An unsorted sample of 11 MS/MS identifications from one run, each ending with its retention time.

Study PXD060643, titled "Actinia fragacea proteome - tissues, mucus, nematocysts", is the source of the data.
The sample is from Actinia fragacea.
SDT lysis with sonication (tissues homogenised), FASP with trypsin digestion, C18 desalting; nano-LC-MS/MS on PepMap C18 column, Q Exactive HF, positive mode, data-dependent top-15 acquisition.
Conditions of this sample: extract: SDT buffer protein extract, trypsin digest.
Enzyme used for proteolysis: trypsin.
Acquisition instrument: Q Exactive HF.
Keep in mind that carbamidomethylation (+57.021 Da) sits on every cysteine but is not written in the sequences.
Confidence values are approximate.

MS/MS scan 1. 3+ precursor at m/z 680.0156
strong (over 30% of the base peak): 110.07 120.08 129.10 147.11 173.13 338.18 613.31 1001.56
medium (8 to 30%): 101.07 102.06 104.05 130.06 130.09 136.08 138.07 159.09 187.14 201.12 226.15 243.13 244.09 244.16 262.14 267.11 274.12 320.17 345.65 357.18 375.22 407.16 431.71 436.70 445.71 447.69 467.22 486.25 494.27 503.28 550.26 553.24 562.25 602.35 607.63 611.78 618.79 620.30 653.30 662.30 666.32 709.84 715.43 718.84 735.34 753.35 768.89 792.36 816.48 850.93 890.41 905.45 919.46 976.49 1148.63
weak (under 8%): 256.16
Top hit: SLHEQASHFGQTLVQLDK [0.99]
Fragment annotation: 147.11 (y1), 262.14 (y2), 375.22 (y3), 503.28 (y4), 602.35 (y5), 715.43 (y6), 816.48 (y7), 1001.56 (y9), 1148.63 (y10), 850.93 (y15²⁺), 919.46 (y16²⁺), 613.31 (y16³⁺), 201.12 (b2), 338.18 (b3), 467.22 (b4), 666.32 (b6), 753.35 (b7), 890.41 (b8), 445.71 (b8²⁺), 611.78 (b11²⁺), 662.30 (b12²⁺), 718.84 (b13²⁺), 129.10 (y1-H2O), 130.09 (y1-NH3), 486.25 (y4-NH3), 320.17 (b3-H2O), 735.34 (b7-H2O), 436.70 (b8-H2O²⁺), 653.30 (b12-H2O²⁺), 709.84 (b13-H2O²⁺), 173.13 (a2), 267.11 (internal-HE), 357.18 (internal-QLD), 101.07 (immonium Q), 102.06 (immonium E), 110.07 (immonium H), 120.08 (immonium F)
Likely co-fragmented peptide: AALEALGSCLNNK, charge 2, m/z 680.85; its peaks: 256.16 (b3), 792.36 (y7), 905.45 (y8), 976.49 (y9)
RT (min): 41.0

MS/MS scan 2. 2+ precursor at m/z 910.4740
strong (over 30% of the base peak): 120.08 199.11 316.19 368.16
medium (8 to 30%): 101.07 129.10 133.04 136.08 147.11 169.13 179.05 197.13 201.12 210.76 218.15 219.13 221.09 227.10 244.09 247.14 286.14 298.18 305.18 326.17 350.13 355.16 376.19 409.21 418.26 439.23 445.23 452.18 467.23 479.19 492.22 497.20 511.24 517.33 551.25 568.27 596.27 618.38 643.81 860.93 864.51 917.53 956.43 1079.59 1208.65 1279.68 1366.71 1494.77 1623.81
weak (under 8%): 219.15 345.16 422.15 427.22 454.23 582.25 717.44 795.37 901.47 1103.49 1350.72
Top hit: VPEQSAENTFVTVISAK [0.99]
Fragment annotation: 147.11 (y1), 218.15 (y2), 305.18 (y3), 418.26 (y4), 517.33 (y5), 618.38 (y6), 717.44 (y7), 864.51 (y8), 1079.59 (y10), 1208.65 (y11), 1279.68 (y12), 1366.71 (y13), 1494.77 (y14), 1623.81 (y15), 860.93 (y16²⁺), 197.13 (b2), 326.17 (b3), 454.23 (b4), 956.43 (b9), 1103.49 (b10), 129.10 (y1-H2O), 201.12 (y2-NH3), 169.13 (a2), 298.18 (a3), 901.47 (parent-H2O²⁺), 355.16 (internal-PEQ), 101.07 (immonium Q), 120.08 (immonium F)
RT (min): 57.1

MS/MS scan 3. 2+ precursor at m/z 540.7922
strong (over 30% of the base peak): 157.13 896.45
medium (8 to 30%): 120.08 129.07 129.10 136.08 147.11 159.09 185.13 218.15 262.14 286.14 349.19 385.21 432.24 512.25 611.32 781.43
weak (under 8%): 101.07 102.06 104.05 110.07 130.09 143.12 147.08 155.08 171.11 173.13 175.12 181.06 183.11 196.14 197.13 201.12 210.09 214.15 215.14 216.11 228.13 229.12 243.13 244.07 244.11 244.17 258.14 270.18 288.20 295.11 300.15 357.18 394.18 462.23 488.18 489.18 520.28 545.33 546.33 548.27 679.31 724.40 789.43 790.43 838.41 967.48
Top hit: AIDGIVYMAK [0.99]
Fragment annotation: 147.11 (y1), 218.15 (y2), 349.19 (y3), 512.25 (y4), 611.32 (y5), 724.40 (y6), 781.43 (y7), 896.45 (y8), 185.13 (b2), 300.15 (b3), 357.18 (b4), 129.10 (y1-H2O), 130.09 (y1-NH3), 201.12 (y2-NH3), 157.13 (a2), 143.12 (internal-GI-CO), 171.11 (internal-GI), 229.12 (internal-ID), 270.18 (internal-GIV), 286.14 (internal-IDG), 295.11 (internal-YM), 385.21 (internal-DGIV), 394.18 (internal-VYM), 104.05 (immonium M), 136.08 (immonium Y)
RT (min): 44.5

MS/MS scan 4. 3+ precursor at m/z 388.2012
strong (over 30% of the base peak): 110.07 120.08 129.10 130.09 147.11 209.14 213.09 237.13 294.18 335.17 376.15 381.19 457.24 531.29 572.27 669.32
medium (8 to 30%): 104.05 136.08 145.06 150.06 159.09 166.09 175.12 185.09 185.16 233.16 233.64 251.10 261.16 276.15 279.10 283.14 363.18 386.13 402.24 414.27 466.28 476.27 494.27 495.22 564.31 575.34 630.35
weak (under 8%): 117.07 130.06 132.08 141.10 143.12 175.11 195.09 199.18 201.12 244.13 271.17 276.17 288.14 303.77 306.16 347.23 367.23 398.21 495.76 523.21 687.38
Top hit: HVSGIPDYFK [0.99]
Fragment annotation: 147.11 (y1), 294.18 (y2), 457.24 (y3), 572.27 (y4), 669.32 (y5), 335.17 (y5²⁺), 237.13 (b2), 381.19 (b4), 494.27 (b5), 129.10 (y1-H2O), 130.09 (y1-NH3), 276.17 (y2-H2O), 306.16 (b3-H2O), 363.18 (b4-H2O), 209.14 (a2), 466.28 (a5), 117.07 (internal-SG-CO), 145.06 (internal-SG), 185.09 (internal-PD-CO), 213.09 (internal-PD), 244.13 (internal-VSG), 251.10 (internal-DY-CO), 279.10 (internal-DY), 376.15 (internal-PDY), 523.21 (internal-PDYF), 110.07 (immonium H), 120.08 (immonium F), 136.08 (immonium Y)
RT (min): 37.2

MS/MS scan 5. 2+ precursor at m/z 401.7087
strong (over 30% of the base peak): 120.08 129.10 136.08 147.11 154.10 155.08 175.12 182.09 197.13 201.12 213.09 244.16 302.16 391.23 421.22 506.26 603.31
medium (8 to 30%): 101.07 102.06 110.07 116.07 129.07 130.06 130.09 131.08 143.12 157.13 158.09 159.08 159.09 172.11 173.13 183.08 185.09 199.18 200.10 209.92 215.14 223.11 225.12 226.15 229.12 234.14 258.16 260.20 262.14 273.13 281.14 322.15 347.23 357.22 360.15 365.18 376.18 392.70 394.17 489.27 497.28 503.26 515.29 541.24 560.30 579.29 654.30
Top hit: QAPDFPK [0.98]
Fragment annotation: 147.11 (y1), 244.16 (y2), 391.23 (y3), 506.26 (y4), 603.31 (y5), 302.16 (y5²⁺), 200.10 (b2), 129.10 (y1-H2O), 130.09 (y1-NH3), 226.15 (y2-H2O), 182.09 (b2-H2O), 183.08 (b2-NH3), 394.17 (b4-H2O), 541.24 (b5-H2O), 101.07 (a1), 172.11 (a2), 392.70 (parent-H2O²⁺), 360.15 (internal-PDF), 120.08 (immonium F)
RT (min): 19.8

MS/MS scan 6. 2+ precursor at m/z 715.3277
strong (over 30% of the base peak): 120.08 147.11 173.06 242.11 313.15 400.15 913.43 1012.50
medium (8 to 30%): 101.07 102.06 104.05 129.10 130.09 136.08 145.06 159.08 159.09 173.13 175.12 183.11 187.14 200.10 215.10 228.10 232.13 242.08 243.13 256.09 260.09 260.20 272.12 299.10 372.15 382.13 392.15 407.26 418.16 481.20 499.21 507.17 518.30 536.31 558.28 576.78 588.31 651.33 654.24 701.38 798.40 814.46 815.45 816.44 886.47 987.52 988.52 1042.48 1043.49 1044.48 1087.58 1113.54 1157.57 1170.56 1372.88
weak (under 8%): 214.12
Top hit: DGSGTVDFDEFIK [0.99]
Fragment annotation: 147.11 (y1), 260.20 (y2), 407.26 (y3), 536.31 (y4), 651.33 (y5), 798.40 (y6), 913.43 (y7), 1012.50 (y8), 1113.54 (y9), 1170.56 (y10), 173.06 (b2), 260.09 (b3), 418.16 (b5), 129.10 (y1-H2O), 130.09 (y1-NH3), 518.30 (y4-H2O), 576.78 (y10-H2O²⁺), 242.08 (b3-H2O), 299.10 (b4-H2O), 400.15 (b5-H2O), 499.21 (b6-H2O), 145.06 (a2), 159.08 (internal-GT), 215.10 (internal-VD), 392.15 (internal-FDE), 507.17 (internal-DFDE), 102.06 (immonium E), 120.08 (immonium F)
RT (min): 65.0

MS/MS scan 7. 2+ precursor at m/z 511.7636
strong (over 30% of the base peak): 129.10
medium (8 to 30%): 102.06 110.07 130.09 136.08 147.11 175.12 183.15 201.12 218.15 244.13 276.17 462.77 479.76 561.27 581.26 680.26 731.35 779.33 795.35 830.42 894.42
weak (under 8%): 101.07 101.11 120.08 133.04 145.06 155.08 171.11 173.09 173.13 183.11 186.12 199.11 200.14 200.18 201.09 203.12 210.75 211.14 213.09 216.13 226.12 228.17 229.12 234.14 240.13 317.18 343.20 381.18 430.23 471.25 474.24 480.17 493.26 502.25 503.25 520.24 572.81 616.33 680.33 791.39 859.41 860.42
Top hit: KVDVAEM[Oxidation]SK [0.99]
Fragment annotation: 147.11 (y1), 234.14 (y2), 381.18 (y3), 581.26 (y5), 680.33 (y6), 795.35 (y7), 894.42 (y8), 228.17 (b2), 343.20 (b3), 129.10 (y1-H2O), 130.09 (y1-NH3), 216.13 (y2-H2O), 317.18 (y3-CH4SO), 616.33 (y6-CH4SO), 731.35 (y7-CH4SO), 830.42 (y8-CH4SO), 211.14 (b2-NH3), 101.11 (a1), 200.18 (a2), 479.76 (parent-CH4SO²⁺), 503.25 (parent-NH3²⁺), 102.06 (immonium E)
RT (min): 12.6

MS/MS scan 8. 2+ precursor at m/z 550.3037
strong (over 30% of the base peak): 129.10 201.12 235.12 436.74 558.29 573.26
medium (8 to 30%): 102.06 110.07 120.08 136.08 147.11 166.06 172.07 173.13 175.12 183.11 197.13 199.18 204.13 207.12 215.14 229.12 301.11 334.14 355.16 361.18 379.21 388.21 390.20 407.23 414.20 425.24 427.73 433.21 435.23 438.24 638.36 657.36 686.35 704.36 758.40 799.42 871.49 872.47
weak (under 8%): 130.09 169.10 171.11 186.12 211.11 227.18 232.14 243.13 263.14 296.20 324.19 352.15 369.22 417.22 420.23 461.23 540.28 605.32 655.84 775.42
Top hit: EVITVPAGEGK [0.99]
Fragment annotation: 147.11 (y1), 204.13 (y2), 390.20 (y4), 461.23 (y5), 558.29 (y6), 657.36 (y7), 758.40 (y8), 871.49 (y9), 229.12 (b2), 129.10 (y1-H2O), 130.09 (y1-NH3), 186.12 (y2-H2O), 540.28 (y6-H2O), 427.73 (y9-NH3²⁺), 211.11 (b2-H2O), 324.19 (b3-H2O), 425.24 (b4-H2O), 102.06 (a1), 201.12 (a2), 355.16 (internal-PAGE)
RT (min): 28.3

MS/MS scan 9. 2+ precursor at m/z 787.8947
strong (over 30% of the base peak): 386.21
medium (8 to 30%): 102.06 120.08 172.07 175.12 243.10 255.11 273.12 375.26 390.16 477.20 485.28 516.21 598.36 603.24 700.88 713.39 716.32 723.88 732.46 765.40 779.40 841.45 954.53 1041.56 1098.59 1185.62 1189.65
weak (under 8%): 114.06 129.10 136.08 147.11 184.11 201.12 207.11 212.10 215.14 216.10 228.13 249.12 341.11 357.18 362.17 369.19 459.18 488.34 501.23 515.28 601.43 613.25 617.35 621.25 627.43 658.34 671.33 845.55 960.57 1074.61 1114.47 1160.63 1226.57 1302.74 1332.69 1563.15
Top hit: [Acetyl]-AEFSGSIQDIVPNR [0.99]
Fragment annotation: 175.12 (y1), 386.21 (y3), 485.28 (y4), 598.36 (y5), 713.39 (y6), 841.45 (y7), 954.53 (y8), 1041.56 (y9), 1098.59 (y10), 1185.62 (y11), 1332.69 (y12), 114.06 (b1), 243.10 (b2), 390.16 (b3), 477.20 (b4), 621.25 (b6), 369.19 (y3-NH3), 658.34 (y12-NH3²⁺), 459.18 (b4-H2O), 516.21 (b5-H2O), 603.24 (b6-H2O), 716.32 (b7-H2O), 362.17 (a3), 184.11 (internal-PN-CO), 201.12 (internal-SI), 212.10 (internal-PN), 357.18 (internal-IQD), 102.06 (immonium E), 120.08 (immonium F)
RT (min): 70.2

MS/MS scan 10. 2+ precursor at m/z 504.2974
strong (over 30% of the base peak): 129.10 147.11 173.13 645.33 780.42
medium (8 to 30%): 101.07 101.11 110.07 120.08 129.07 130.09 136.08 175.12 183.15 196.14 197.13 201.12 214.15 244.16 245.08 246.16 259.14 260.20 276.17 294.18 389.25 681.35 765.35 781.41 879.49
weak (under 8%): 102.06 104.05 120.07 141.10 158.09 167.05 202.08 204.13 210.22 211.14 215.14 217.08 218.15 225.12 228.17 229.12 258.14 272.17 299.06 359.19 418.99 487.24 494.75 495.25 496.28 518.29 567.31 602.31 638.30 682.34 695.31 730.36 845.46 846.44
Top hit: KVVYLETR [0.98]
Fragment annotation: 175.12 (y1), 276.17 (y2), 518.29 (y4), 681.35 (y5), 780.42 (y6), 879.49 (y7), 228.17 (b2), 158.09 (y1-NH3), 259.14 (y2-NH3), 211.14 (b2-NH3), 101.11 (a1), 102.06 (immonium E), 136.08 (immonium Y)
RT (min): 17.0

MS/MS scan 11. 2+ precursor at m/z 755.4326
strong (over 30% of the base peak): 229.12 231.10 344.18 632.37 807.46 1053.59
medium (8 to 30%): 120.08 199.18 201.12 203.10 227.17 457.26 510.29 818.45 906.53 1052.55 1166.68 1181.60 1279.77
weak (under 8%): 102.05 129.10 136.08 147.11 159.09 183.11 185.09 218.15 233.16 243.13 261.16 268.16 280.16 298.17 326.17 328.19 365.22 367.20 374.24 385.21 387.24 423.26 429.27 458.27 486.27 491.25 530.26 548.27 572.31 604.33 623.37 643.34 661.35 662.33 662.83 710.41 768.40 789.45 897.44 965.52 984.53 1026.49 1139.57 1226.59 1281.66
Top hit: TELIFVPSLSYLK [0.99]
Fragment annotation: 147.11 (y1), 423.26 (y3), 510.29 (y4), 623.37 (y5), 710.41 (y6), 807.46 (y7), 906.53 (y8), 1053.59 (y9), 1166.68 (y10), 1279.77 (y11), 231.10 (b2), 344.18 (b3), 457.26 (b4), 604.33 (b5), 129.10 (y1-H2O), 789.45 (y7-H2O), 326.17 (b3-H2O), 203.10 (a2), 429.27 (a4), 183.11 (internal-SL-H2O), 185.09 (internal-PS), 199.18 (internal-LI-CO), 201.12 (internal-SL), 227.17 (internal-LI), 233.16 (internal-IF-CO), 243.13 (internal-EL), 261.16 (internal-IF), 280.16 (internal-PSL-H2O), 298.17 (internal-PSL), 374.24 (internal-LIF), 385.21 (internal-PSLS), 548.27 (internal-PSLSY), 661.35 (internal-PSLSYL), 102.05 (immonium E), 120.08 (immonium F), 136.08 (immonium Y)
Likely co-fragmented peptide: ANPSLEEFIEGFR, charge 2, m/z 754.87; its peaks: 768.40 (y6), 897.44 (y7), 1026.49 (y8), 1139.57 (y9), 1226.59 (y10)
RT (min): 74.7